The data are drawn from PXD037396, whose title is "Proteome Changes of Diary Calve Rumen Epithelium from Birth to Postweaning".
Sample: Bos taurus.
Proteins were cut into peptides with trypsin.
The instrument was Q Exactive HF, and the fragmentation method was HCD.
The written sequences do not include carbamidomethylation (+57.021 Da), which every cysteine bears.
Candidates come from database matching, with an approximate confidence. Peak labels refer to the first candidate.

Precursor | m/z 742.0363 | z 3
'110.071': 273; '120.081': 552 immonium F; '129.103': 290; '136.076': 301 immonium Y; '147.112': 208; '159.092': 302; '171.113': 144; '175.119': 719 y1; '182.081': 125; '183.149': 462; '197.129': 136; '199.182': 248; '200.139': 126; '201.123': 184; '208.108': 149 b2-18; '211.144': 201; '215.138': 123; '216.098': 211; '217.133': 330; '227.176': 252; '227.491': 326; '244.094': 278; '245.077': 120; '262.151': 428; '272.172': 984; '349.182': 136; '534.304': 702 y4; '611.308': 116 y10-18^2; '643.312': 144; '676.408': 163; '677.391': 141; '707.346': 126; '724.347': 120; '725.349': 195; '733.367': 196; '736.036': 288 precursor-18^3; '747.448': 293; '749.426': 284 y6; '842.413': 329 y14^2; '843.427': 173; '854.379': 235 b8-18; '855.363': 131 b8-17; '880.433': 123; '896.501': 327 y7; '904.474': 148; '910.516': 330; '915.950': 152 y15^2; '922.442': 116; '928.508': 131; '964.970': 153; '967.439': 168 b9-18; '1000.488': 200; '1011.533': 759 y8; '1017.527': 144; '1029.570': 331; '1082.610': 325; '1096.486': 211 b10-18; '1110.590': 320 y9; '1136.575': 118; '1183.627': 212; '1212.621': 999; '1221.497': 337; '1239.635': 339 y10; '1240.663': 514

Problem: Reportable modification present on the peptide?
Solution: None.

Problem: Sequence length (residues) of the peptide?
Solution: The peptide has 19 residues.

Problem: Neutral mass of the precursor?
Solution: The calculation (m/z − 1.00728) × 3 returns 2223.087 Da.

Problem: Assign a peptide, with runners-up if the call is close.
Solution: QPAPFSDEIEVDFSKPYVR - 99%

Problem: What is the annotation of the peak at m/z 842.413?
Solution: That peak, m/z 842.413, is y14^2: the last 14 residues (SDEIEVDFSKPYVR), charge 2+.

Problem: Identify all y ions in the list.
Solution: y1, y4, y6, y7, y8, y9, y10, y14 and y15.